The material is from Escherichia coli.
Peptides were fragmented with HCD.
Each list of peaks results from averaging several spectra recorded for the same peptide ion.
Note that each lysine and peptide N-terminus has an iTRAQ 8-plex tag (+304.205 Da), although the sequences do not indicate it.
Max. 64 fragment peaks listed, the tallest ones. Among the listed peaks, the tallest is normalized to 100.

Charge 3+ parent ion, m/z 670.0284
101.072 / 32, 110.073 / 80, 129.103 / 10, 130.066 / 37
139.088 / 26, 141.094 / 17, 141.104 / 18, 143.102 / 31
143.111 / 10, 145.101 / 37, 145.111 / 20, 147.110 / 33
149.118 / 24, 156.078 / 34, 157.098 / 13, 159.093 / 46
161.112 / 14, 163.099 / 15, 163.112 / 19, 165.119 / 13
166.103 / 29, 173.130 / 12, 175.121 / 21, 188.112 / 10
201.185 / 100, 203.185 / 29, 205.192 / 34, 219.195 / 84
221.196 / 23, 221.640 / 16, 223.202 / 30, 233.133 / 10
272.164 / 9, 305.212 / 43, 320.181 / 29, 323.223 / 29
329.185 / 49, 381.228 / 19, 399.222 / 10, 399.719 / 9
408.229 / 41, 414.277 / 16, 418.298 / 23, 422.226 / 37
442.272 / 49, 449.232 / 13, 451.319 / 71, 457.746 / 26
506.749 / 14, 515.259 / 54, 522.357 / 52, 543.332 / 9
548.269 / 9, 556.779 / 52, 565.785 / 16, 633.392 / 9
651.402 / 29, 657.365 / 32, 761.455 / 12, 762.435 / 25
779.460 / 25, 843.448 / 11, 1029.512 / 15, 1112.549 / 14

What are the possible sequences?
HTNWADTVQEAK [very strong]

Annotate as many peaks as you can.
y1 (451.319) | y2 (522.357) | y3 (651.402) | y4 (779.460) | b1 (442.272) | b1++ (221.640) | b2++ (272.164) | b3 (657.365) | b3++ (329.185) | b4 (843.448) | b4++ (422.226) | b5++ (457.746) | b6 (1029.512) | b6++ (515.259) | b7++ (565.785) | y3-H2O (633.392) | y4-H2O (761.455) | y4-NH3 (762.435) | y4-H2O++ (381.228) | b3-H2O++ (320.181) | b5-NH3++ (449.232) | b6-NH3++ (506.749) | b7-H2O (1112.549) | b7-H2O++ (556.779) | a1 (414.277) | Q immonium (101.072) | H immonium (110.073) | W immonium (159.093) | whole tag (305.212)

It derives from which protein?
Hydroxymethylpyrimidine/phosphomethylpyrimidine kinase (thiD, P76422), residues 226 to 237.

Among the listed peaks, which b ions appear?
b1, b2, b3, b4, b5, b6 and b7.